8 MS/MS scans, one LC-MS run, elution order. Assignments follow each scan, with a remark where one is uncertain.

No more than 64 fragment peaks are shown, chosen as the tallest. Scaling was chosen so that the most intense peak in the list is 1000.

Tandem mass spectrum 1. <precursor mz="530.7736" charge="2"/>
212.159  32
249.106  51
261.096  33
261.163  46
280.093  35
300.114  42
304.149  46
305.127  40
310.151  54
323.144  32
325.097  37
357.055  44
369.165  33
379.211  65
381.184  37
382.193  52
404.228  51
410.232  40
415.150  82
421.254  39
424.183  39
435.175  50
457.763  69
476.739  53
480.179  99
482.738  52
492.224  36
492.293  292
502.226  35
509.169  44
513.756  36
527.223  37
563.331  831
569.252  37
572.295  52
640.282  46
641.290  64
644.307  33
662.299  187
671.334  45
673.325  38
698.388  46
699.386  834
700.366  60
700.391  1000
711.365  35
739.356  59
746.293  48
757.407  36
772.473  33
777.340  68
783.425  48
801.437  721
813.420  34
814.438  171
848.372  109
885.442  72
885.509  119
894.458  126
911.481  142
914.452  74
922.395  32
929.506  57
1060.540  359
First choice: MQTHAAVFR, confident
Annotation:
212.159  32 ?
249.106  51 ?
261.096  33 ?
261.163  46 ?
280.093  35 ?
300.114  42 ?
304.149  46 ?
305.127  40 ?
310.151  54 int THA
323.144  32 ?
325.097  37 ?
357.055  44 ?
369.165  33 ?
379.211  65 int HAAV
381.184  37 ?
382.193  52 ?
404.228  51 y3-NH3
410.232  40 ?
415.150  82 ?
421.254  39 y3
424.183  39 ?
435.175  50 ?
457.763  69 ?
476.739  53 ?
480.179  99 ?
482.738  52 ?
492.224  36 ?
492.293  292 y4
502.226  35 ?
509.169  44 ?
513.756  36 ?
527.223  37 ?
563.331  831 y5
569.252  37 b5
572.295  52 ?
640.282  46 b6
641.290  64 ?
644.307  33 ?
662.299  187 ?
671.334  45 ?
673.325  38 ?
698.388  46 ?
699.386  834 ?
700.366  60 ?
700.391  1000 y6
711.365  35 a7
739.356  59 b7
746.293  48 ?
757.407  36 ?
772.473  33 ?
777.340  68 ?
783.425  48 y7-H2O
801.437  721 y7
813.420  34 ?
814.438  171 ?
848.372  109 ?
885.442  72 ?
885.509  119 ?
894.458  126 ?
911.481  142 y8-H2O
914.452  74 ?
922.395  32 ?
929.506  57 y8
1060.540  359 precursor

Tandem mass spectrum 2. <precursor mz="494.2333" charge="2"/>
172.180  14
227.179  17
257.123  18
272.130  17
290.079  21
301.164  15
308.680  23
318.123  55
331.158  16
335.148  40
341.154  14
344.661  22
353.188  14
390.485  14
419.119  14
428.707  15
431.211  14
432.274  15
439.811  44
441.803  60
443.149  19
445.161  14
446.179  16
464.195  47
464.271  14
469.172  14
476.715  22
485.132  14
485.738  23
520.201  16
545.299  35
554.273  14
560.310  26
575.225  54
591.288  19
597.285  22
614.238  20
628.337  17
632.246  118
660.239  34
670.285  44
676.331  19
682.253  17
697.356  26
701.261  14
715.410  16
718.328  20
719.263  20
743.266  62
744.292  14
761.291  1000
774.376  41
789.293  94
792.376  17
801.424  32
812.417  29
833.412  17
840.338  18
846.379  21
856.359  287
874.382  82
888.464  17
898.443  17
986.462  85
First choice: LLEGE(-h2o)EC(cam)R, fairly confident
Annotation:
172.180  14 ?
227.179  17 b2
257.123  18 ?
272.130  17 ?
290.079  21 int EC(cam)
301.164  15 ?
308.680  23 ?
318.123  55 y2-NH3
331.158  16 ?
335.148  40 y2
341.154  14 ?
344.661  22 ?
353.188  14 ?
390.485  14 ?
419.119  14 ?
428.707  15 ?
431.211  14 ?
432.274  15 ?
439.811  44 ?
441.803  60 ?
443.149  19 ?
445.161  14 ?
446.179  16 y3-H2O
464.195  47 y3
464.271  14 ?
469.172  14 ?
476.715  22 ?
485.132  14 ?
485.738  23 ?
520.201  16 ?
545.299  35 ?
554.273  14 ?
560.310  26 ?
575.225  54 y4
591.288  19 ?
597.285  22 ?
614.238  20 y5-H2O
628.337  17 ?
632.246  118 y5
660.239  34 ?
670.285  44 ?
676.331  19 ?
682.253  17 ?
697.356  26 ?
701.261  14 ?
715.410  16 ?
718.328  20 ?
719.263  20 ?
743.266  62 y6-H2O
744.292  14 ?
761.291  1000 y6
774.376  41 ?
789.293  94 ?
792.376  17 ?
801.424  32 ?
812.417  29 ?
833.412  17 ?
840.338  18 ?
846.379  21 ?
856.359  287 y7-H2O
874.382  82 y7
888.464  17 ?
898.443  17 ?
986.462  85 ?

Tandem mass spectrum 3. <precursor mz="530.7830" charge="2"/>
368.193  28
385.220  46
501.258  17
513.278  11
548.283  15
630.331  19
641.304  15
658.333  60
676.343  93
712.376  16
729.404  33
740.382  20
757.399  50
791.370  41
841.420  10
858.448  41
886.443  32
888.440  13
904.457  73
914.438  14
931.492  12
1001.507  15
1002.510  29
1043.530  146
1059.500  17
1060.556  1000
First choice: unidentified

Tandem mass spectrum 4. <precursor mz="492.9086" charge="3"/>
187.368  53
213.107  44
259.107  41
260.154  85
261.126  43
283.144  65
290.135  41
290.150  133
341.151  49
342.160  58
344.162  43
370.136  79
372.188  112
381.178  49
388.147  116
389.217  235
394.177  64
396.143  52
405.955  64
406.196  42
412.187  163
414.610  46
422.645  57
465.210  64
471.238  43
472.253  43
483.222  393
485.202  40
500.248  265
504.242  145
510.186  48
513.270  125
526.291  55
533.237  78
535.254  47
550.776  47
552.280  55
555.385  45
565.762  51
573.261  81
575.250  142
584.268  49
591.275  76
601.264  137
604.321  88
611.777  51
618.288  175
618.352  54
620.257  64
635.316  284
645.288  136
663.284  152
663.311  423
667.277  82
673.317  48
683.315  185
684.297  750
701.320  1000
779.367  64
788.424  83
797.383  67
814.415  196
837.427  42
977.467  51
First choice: KGDAQYLQS(-h2o)VDDR, leaning
Annotation:
187.368  53 ?
213.107  44 ?
259.107  41 ?
260.154  85 ?
261.126  43 ?
283.144  65 b3-H2O
290.135  41 ?
290.150  133 y2
341.151  49 ?
342.160  58 y6-H2O(2+)
344.162  43 ?
370.136  79 ?
372.188  112 b4
381.178  49 ?
388.147  116 y3-NH3
389.217  235 ?
394.177  64 ?
396.143  52 ?
405.955  64 ?
406.196  42 ?
412.187  163 ?
414.610  46 ?
422.645  57 ?
465.210  64 ?
471.238  43 ?
472.253  43 a5
483.222  393 b5-NH3
485.202  40 ?
500.248  265 b5
504.242  145 y4
510.186  48 ?
513.270  125 ?
526.291  55 ?
533.237  78 ?
535.254  47 ?
550.776  47 ?
552.280  55 ?
555.385  45 ?
565.762  51 ?
573.261  81 y5
575.250  142 ?
584.268  49 ?
591.275  76 ?
601.264  137 ?
604.321  88 ?
611.777  51 ?
618.288  175 ?
618.352  54 ?
620.257  64 ?
635.316  284 a6
645.288  136 b6-H2O
663.284  152 ?
663.311  423 b6
667.277  82 ?
673.317  48 ?
683.315  185 y6-H2O
684.297  750 y6-NH3
701.320  1000 y6
779.367  64 ?
788.424  83 ?
797.383  67 y7-NH3
814.415  196 y7
837.427  42 ?
977.467  51 y8

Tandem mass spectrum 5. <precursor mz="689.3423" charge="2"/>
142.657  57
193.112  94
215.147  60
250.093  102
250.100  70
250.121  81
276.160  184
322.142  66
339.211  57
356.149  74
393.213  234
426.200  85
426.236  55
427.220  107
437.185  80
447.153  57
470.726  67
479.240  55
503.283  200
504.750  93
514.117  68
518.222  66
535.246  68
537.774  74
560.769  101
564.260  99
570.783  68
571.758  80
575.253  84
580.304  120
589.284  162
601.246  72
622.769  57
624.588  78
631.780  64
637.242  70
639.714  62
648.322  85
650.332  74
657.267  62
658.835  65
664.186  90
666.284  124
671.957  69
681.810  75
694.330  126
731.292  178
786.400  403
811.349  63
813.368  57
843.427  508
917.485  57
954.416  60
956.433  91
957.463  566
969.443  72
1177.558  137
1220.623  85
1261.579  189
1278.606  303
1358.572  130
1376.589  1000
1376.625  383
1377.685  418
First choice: VTGYNGPE(cam)NLEK, leaning
Annotation:
142.657  57 ?
193.112  94 ?
215.147  60 ?
250.093  102 ?
250.100  70 ?
250.121  81 ?
276.160  184 y2
322.142  66 int TGY
339.211  57 ?
356.149  74 ?
393.213  234 ?
426.200  85 ?
426.236  55 ?
427.220  107 ?
437.185  80 ?
447.153  57 ?
470.726  67 y8-NH3(2+)
479.240  55 y8(2+)
503.283  200 y4
504.750  93 ?
514.117  68 ?
518.222  66 b5-NH3
535.246  68 b5
537.774  74 ?
560.769  101 y9(2+)
564.260  99 ?
570.783  68 ?
571.758  80 ?
575.253  84 b6-NH3
580.304  120 ?
589.284  162 y10(2+)
601.246  72 ?
622.769  57 ?
624.588  78 ?
631.780  64 ?
637.242  70 ?
639.714  62 ?
648.322  85 ?
650.332  74 ?
657.267  62 ?
658.835  65 ?
664.186  90 ?
666.284  124 ?
671.957  69 ?
681.810  75 ?
694.330  126 ?
731.292  178 ?
786.400  403 y6
811.349  63 ?
813.368  57 ?
843.427  508 y7
917.485  57 ?
954.416  60 ?
956.433  91 ?
957.463  566 y8
969.443  72 ?
1177.558  137 y10
1220.623  85 ?
1261.579  189 y11-NH3
1278.606  303 y11
1358.572  130 ?
1376.589  1000 ?
1376.625  383 ?
1377.685  418 ?

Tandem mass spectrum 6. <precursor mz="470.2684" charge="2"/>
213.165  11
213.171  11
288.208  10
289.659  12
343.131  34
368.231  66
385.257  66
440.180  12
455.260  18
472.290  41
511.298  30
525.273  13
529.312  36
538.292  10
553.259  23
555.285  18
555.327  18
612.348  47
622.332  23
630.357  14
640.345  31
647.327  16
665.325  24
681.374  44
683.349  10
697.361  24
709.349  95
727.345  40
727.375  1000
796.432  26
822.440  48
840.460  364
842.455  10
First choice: VLDT(-h2o)GSPIR, tentative; else VLD(-h2o)TGSPIR, doubtful
Localization is not certain.
Annotation for the leading candidate:
213.165  11 ?
213.171  11 ?
288.208  10 y2
289.659  12 ?
343.131  34 ?
368.231  66 y3-NH3
385.257  66 y3
440.180  12 ?
455.260  18 y4-NH3
472.290  41 y4
511.298  30 y5-H2O
525.273  13 ?
529.312  36 y5
538.292  10 ?
553.259  23 ?
555.285  18 b6
555.327  18 ?
612.348  47 y6
622.332  23 ?
630.357  14 ?
640.345  31 ?
647.327  16 ?
665.325  24 ?
681.374  44 ?
683.349  10 ?
697.361  24 ?
709.349  95 ?
727.345  40 ?
727.375  1000 y7
796.432  26 ?
822.440  48 ?
840.460  364 y8
842.455  10 ?

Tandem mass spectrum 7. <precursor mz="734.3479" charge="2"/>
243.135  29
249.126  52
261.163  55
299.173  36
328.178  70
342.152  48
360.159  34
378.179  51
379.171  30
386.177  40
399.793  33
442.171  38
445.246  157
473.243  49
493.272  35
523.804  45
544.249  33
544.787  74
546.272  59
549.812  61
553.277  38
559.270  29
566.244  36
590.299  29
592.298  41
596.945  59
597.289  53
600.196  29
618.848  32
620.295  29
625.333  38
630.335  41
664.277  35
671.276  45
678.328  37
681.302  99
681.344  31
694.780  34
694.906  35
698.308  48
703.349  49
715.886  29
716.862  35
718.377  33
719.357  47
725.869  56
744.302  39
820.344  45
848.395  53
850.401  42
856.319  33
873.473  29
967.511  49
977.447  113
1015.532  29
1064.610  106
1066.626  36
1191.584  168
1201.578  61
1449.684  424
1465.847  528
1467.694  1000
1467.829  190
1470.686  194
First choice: EFTLEEE(cam)EKEK, doubtful; else EFTLEEEE(cam)KEK, doubtful; else EFTLEEEEK(cam)EK, doubtful; else EFTLEEEEKE(cam)K, doubtful
Localization is not certain.
Annotation for the leading candidate:
243.135  29 ?
249.126  52 a2
261.163  55 ?
299.173  36 ?
328.178  70 ?
342.152  48 ?
360.159  34 b3-H2O
378.179  51 ?
379.171  30 ?
386.177  40 ?
399.793  33 ?
442.171  38 ?
445.246  157 ?
473.243  49 b4-H2O
493.272  35 ?
523.804  45 ?
544.249  33 ?
544.787  74 ?
546.272  59 ?
549.812  61 ?
553.277  38 ?
559.270  29 ?
566.244  36 ?
590.299  29 ?
592.298  41 a5
596.945  59 ?
597.289  53 ?
600.196  29 ?
618.848  32 ?
620.295  29 b5
625.333  38 ?
630.335  41 ?
664.277  35 ?
671.276  45 ?
678.328  37 ?
681.302  99 ?
681.344  31 ?
694.780  34 ?
694.906  35 ?
698.308  48 ?
703.349  49 ?
715.886  29 ?
716.862  35 ?
718.377  33 ?
719.357  47 y5
725.869  56 ?
744.302  39 ?
820.344  45 ?
848.395  53 y6
850.401  42 ?
856.319  33 ?
873.473  29 ?
967.511  49 ?
977.447  113 y7
1015.532  29 ?
1064.610  106 ?
1066.626  36 ?
1191.584  168 y9
1201.578  61 ?
1449.684  424 ?
1465.847  528 ?
1467.694  1000 precursor
1467.829  190 ?
1470.686  194 ?

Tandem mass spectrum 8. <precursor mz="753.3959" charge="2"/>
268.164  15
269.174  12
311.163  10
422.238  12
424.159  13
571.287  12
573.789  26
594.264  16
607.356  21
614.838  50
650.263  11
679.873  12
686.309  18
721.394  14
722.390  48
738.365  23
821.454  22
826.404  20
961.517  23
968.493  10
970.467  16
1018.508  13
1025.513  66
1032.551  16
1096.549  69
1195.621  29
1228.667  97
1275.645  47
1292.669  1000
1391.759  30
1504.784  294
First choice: NVPVAGM(ox)VDK(cam)FQK, leaning
Annotation:
268.164  15 ?
269.174  12 ?
311.163  10 ?
422.238  12 y3
424.159  13 ?
571.287  12 ?
573.789  26 ?
594.264  16 ?
607.356  21 y4
614.838  50 ?
650.263  11 ?
679.873  12 ?
686.309  18 ?
721.394  14 precursor-CH4SO(2+)
722.390  48 y5
738.365  23 ?
821.454  22 y6
826.404  20 ?
961.517  23 y8-CH4SO
968.493  10 y7
970.467  16 ?
1018.508  13 ?
1025.513  66 y8
1032.551  16 y9-CH4SO
1096.549  69 y9
1195.621  29 y10
1228.667  97 y11-CH4SO
1275.645  47 y11-NH3
1292.669  1000 y11
1391.759  30 y12
1504.784  294 ?

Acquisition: The protease here was trypsin. Which instrument? timsTOF Pro.